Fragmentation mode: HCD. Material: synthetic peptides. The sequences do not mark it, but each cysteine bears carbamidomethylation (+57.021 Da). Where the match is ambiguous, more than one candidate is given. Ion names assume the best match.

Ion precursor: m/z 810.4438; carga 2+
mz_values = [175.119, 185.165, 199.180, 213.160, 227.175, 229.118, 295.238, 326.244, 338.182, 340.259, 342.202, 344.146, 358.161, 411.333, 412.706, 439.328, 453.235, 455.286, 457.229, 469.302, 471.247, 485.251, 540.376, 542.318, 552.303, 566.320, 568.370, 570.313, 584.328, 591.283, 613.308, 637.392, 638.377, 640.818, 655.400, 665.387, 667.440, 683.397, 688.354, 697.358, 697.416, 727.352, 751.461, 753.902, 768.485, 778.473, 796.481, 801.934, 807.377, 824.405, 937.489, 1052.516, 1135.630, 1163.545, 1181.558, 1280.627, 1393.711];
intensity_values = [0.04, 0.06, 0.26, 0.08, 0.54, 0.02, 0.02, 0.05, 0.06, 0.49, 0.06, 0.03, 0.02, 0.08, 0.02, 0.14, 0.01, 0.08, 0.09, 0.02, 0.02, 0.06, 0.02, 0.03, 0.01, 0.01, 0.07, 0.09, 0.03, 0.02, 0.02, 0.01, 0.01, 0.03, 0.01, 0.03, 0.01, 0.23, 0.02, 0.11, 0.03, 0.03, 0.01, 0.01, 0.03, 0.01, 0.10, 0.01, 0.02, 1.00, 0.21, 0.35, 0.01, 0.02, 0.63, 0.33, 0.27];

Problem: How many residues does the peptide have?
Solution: It has 13 residues.

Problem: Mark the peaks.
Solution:
- 175.119: y1 +R
- 338.182: y2 +Y
- 485.251: y3 +F
- 613.308: y4 +Q
- 727.352: y5 +N
- 824.405: y6 +P
- 412.706: y6^2+
- 937.489: y7 +L
- 1052.516: y8 +D
- 1181.558: y9 +E
- 591.283: y9^2+
- 1280.627: y10 +V
- 640.818: y10^2+
- 1393.711: y11 +L
- 697.358: y11^2+
- 753.902: y12^2+ +I
- 227.175: b2 +II
- 340.259: b3 +L
- 439.328: b4 +V
- 568.370: b5 +E
- 683.397: b6 +D
- 796.481: b7 +L
- 1135.630: b10 +PNQ
- 807.377: y6-NH3
- 1163.545: y9-H2O
- 688.354: y11-H2O^2+
- 665.387: b6-H2O
- 778.473: b7-H2O
- 199.180: a2
- 411.333: a4
- 540.376: a5
- 655.400: a6
- 768.485: a7
- 801.934: prec-NH3^2+
- 185.165: internal LV-CO
- 213.160: internal LV
- 229.118: internal VE
- 326.244: internal ILV
- 342.202: internal LVE
- 344.146: internal VED
- 358.161: internal EDL
- 455.286: internal ILVE
- 457.229: internal LVED

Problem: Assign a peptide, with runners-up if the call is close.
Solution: {"IILVEDLPNQFYR": "99%"}